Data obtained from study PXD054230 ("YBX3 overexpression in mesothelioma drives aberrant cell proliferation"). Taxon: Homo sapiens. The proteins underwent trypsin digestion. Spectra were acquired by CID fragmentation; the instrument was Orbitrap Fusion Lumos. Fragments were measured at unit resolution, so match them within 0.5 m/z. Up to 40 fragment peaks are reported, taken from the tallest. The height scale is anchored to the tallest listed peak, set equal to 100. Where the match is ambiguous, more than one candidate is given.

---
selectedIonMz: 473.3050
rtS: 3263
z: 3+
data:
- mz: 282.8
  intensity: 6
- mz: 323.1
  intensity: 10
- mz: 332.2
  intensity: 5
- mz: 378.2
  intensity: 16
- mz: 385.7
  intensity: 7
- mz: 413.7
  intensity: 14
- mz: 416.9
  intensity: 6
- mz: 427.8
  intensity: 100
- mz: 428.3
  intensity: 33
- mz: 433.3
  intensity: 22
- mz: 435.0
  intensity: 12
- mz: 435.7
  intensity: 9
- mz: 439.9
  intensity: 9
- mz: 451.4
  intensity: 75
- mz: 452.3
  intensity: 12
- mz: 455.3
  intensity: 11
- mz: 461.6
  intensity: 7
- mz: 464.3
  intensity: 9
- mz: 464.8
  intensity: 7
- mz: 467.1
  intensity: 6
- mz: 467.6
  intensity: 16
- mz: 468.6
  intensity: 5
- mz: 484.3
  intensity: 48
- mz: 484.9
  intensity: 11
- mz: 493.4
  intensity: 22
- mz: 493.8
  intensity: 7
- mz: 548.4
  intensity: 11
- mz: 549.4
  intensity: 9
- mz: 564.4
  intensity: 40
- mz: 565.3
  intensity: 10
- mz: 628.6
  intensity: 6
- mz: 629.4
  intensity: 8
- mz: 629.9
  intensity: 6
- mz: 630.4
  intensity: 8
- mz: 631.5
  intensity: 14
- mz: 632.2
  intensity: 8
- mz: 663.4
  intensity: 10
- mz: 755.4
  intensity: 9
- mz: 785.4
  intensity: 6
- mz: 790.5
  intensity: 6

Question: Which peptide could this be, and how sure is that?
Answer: [TMTpro]-QPPQVLK[TMTpro] (99%)

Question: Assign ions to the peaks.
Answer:
y2²⁺ 282.8
y3²⁺ 332.2
b4²⁺ 378.2
b5²⁺ 427.8
b1 433.3
y1 451.4
y1+i 452.3
parent-H2O³⁺ 467.6
b6²⁺ 484.3
y6²⁺ 493.4
y2 564.4
y2+i 565.3
y3 663.4
b4 755.4